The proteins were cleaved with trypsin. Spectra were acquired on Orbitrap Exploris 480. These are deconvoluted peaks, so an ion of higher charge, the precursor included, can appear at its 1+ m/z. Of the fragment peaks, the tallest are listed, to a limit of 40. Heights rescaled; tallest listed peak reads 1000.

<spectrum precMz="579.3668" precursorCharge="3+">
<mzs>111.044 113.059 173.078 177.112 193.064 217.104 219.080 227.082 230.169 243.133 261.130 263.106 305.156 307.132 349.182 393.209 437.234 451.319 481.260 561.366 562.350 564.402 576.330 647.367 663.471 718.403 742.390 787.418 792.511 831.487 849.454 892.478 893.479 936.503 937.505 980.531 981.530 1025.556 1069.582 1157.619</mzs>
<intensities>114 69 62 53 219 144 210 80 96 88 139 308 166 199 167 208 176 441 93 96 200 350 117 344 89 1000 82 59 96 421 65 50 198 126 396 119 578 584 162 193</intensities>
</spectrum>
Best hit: (tmtpro)-AAEAAIIEVIK(tmtpro)
Chance of being right: 99%
Modified residues: a TMTpro tag on the N-terminus and a TMTpro tag on K11 | Calculated mass: 1735.0741 Da | Mass error: +2.6 ppm | Explained intensity: 34% | Bonds covered: 8 of 10 | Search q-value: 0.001 | Neutral mass: 1735.079 Da | Stretches of unproven order: A1-E3
Fragment annotation:
451.32,y1
564.40,y2
576.33,b3
647.37,b4
663.47,y3
718.40,b5
792.51,y4
831.49,b6